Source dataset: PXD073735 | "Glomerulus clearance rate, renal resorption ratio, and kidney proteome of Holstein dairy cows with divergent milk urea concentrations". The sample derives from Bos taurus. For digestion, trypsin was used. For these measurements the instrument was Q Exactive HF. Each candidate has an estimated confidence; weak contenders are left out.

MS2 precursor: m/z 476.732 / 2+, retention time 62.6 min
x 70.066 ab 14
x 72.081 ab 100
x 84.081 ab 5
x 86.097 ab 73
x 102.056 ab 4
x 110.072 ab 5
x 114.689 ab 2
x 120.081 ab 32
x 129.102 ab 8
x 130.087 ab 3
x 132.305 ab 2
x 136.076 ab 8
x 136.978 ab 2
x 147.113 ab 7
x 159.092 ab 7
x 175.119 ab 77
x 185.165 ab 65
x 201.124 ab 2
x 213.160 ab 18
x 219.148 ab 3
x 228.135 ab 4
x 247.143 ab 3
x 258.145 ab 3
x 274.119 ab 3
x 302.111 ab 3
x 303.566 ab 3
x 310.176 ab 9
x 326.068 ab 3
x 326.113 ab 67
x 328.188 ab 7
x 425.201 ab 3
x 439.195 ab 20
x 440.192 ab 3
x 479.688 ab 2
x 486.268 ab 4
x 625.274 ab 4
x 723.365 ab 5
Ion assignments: imm. V (72.081); y1+ (175.119); imm. L/I (86.097); y2+ (326.113); a2+ (185.165); y3+ (439.195); b2+ (213.160); b3-H2O+ (310.176); imm. W (159.092); b3+ (328.188); y4+ (625.274); internal-DW (302.111); internal-DW-CO (274.119)
Match: VLDWIC[+47.9847]R
Conf.: 90%
PTMs: trioxidation on C6; Chemical formula: C41H65N11O13S; Intensity explained: 78%; Cleavages seen: 5 of 6; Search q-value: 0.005; Precursor neutral mass: 951.449 Da